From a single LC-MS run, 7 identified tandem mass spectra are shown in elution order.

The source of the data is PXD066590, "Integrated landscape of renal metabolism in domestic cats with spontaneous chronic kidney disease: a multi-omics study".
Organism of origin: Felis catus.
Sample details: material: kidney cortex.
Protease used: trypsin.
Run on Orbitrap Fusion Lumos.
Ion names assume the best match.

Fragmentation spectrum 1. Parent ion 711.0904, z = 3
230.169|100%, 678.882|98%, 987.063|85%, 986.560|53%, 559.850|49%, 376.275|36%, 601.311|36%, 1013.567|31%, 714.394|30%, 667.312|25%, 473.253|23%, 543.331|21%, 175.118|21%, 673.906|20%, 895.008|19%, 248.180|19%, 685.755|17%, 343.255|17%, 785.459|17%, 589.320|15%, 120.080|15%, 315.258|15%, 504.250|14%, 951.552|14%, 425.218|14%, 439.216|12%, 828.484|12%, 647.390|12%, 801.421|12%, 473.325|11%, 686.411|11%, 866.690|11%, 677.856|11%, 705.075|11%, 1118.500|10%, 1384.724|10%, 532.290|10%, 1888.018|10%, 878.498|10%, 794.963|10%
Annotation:
230.17: intact tag
315.26: a1
343.26: b1
376.28: y1
543.33: b3
559.85: y5 2+
673.91: y7 2+
785.46: b5
794.96: y9 2+
878.50: b11 2+
895.01: y11 2+
1013.57: b7
Match: (+229.16)-LAELELDEQQK(+229.16)K(+229.16) [strong]

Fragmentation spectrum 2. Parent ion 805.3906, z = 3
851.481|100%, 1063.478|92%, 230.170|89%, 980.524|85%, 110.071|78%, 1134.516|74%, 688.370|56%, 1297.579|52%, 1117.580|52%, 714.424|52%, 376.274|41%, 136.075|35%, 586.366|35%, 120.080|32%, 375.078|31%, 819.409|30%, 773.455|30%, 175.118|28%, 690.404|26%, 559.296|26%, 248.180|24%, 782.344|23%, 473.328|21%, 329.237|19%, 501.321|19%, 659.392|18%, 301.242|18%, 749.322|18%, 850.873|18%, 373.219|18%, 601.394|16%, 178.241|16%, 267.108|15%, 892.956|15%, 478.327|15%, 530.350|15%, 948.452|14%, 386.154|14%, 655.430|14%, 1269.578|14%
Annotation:
110.07: Imm-H
136.08: Imm-Y
175.12: y1
230.17: intact tag
267.11: internal HE
559.30: y9 2+
586.37: y5
688.37: b4
714.42: y6
782.34: b11 2+
819.41: b5
850.87: b12 2+
851.48: y7
948.45: b6
980.52: y8
1063.48: b7
1117.58: y9
1134.52: b8
1269.58: a9
1297.58: b9
Match: (+229.16)-LESEMEDAYHEHQANLLR [very strong]

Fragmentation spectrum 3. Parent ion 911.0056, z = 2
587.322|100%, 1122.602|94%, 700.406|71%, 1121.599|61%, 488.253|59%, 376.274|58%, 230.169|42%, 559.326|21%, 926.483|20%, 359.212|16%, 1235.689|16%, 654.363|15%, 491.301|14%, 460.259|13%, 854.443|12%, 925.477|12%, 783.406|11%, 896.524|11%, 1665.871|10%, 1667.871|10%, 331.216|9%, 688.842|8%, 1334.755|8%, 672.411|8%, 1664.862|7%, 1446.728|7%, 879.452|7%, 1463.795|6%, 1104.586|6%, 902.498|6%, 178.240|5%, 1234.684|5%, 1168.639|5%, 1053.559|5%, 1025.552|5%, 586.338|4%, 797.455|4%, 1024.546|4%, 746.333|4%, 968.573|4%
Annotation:
230.17: intact tag
331.22: a1
359.21: b1
376.27: y1
460.26: a2
488.25: b2
491.30: y2
559.33: a3
587.32: b3
654.36: y3
672.41: a4
700.41: b4
783.41: y4
797.46: b5
854.44: y5
896.52: b6
925.48: y6
1024.55: y7
1025.55: y7 isotope
1121.60: y8
1234.68: y9
Match: (+229.16)-EEVIPVAAEYDK(+229.16) [very strong]

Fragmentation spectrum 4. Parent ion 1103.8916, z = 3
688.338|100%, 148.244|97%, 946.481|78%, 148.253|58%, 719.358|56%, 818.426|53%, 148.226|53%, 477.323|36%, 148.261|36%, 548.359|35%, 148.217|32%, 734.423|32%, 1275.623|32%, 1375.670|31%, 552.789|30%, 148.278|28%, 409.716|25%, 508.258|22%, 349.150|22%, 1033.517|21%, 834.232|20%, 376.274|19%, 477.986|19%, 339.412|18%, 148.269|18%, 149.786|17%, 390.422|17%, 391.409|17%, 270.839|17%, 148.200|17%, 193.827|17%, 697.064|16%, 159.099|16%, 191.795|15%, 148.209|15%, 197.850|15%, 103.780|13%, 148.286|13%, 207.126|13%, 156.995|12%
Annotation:
349.15: internal GQY
376.27: y1
477.32: y2
548.36: y3
552.79: y9 2+
719.36: b4
734.42: y5
818.43: b5
946.48: b6
1033.52: b7
1275.62: y11
1375.67: b10
Match: (+229.16)-C(+57.02)ISEVQSENVVLGQYVGNPSGEGEATK(+229.16) [strong]

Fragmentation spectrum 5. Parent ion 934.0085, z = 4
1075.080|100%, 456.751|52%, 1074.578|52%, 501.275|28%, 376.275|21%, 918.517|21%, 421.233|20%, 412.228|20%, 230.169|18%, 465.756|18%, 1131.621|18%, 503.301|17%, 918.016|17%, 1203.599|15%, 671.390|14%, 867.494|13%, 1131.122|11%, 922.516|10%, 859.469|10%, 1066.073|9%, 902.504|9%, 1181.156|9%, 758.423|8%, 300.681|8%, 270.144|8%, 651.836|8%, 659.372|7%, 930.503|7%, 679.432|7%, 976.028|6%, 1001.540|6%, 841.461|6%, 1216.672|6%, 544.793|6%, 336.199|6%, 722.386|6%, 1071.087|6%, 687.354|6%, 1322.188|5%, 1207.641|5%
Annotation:
230.17: intact tag
270.14: internal TPA
376.28: y1
503.30: b3
671.39: b5
679.43: y4
758.42: b6
841.46: b7-H2O
859.47: b7
867.49: y11 2+
918.02: y12 2+
918.52: y12 2+ isotope
922.52: y6
930.50: b8
1001.54: b9
1066.07: y15-NH3 2+
1074.58: y15 2+
1075.08: y15 2+ isotope
1131.12: y16 2+
1131.62: y16 2+ isotope
1203.60: b11
Match: (+229.16)-ATTPASTAASDVAVIPTDTPLK(+229.16)EDNEGFVK(+229.16) [strong]

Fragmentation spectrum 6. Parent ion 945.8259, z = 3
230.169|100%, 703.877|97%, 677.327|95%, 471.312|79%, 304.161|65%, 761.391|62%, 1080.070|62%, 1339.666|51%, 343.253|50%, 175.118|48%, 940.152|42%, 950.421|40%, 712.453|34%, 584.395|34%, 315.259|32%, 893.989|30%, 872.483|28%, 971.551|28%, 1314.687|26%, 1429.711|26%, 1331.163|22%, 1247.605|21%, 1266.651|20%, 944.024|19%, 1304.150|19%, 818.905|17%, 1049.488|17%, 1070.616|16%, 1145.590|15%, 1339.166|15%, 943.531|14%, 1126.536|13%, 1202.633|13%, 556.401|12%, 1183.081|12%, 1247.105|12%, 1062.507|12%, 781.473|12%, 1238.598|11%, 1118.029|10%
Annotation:
175.12: y1
230.17: intact tag
304.16: y2
315.26: a1
343.25: b1
471.31: b2
556.40: a3
584.40: b3
677.33: y5
703.88: y10 2+
712.45: b4
761.39: y11 2+
818.91: y12 2+
872.48: b5
893.99: b11 2+
940.15: prec-NH3 3+
943.53: b12 2+
950.42: y8
971.55: b6
1049.49: y9
1062.51: y16 2+
1070.62: b7
1080.07: b15 2+
1118.03: y17-NH3 2+
1126.54: y17 2+
1145.59: b16 2+
1183.08: y18 2+
1238.60: y19-NH3 2+
1247.11: y19 2+
1247.61: y19 2+ isotope
1266.65: b18 2+
1314.69: b9
1429.71: b10
Match: (+229.16)-LQIQC(+57.02)VVEDDK(+229.16)VGTDMLEER [very strong]

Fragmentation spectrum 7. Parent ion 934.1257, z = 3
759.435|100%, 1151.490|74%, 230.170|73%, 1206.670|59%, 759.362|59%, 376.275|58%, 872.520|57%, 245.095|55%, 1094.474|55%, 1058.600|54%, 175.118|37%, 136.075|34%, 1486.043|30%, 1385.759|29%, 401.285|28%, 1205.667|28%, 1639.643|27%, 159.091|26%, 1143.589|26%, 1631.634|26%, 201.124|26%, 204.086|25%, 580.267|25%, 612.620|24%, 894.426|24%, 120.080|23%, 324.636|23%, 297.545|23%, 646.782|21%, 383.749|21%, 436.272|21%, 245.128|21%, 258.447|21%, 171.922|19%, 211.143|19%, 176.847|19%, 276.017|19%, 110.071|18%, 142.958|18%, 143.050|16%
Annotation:
120.08: Imm-F
136.08: Imm-Y
159.09: Imm-W
175.12: y1
201.12: internal IS
230.17: intact tag
245.10: internal PM(+15.99)
401.29: y3
759.36: b4
759.44: y7
872.52: y8
1058.60: y9
1094.47: b7
1151.49: b8
1205.67: y10
1385.76: y12-CH4SO
Match: (+229.16)-WDNNYGDGISPM(+15.99)FWIGSVDILR [strong]